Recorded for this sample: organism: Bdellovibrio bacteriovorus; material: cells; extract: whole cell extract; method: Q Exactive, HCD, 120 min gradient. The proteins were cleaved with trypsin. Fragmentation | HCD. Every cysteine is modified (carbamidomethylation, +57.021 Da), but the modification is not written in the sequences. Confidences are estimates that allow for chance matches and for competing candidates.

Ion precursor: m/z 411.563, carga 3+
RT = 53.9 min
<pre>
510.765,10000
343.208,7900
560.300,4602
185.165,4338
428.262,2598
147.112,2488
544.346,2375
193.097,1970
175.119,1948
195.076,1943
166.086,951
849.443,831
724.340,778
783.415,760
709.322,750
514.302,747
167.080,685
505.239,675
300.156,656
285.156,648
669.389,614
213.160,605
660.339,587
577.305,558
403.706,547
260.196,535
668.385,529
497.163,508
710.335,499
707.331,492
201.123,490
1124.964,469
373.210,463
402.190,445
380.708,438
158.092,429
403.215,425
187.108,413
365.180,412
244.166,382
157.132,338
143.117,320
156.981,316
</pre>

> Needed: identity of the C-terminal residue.
Arginine (R)

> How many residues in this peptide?
11 residues.

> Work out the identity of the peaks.
175.119 y1 +R | 428.262 y4 +PVG | 343.208 y6++ +TR | 510.765 y9++ +GYD | 560.300 y10++ +V | 213.160 b2 +IV | 403.215 b7++ | 158.092 y1-NH3 | 668.385 y6-NH3 | 783.415 y7-NH3 | 185.165 a2

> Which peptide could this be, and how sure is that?
IVGYDTRPVGR
Probability: 99%

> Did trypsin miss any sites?
Count: 0.

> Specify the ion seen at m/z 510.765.
What appears at m/z 510.765 is y9++, namely the last 9 residues (GYDTRPVGR), charge 2+.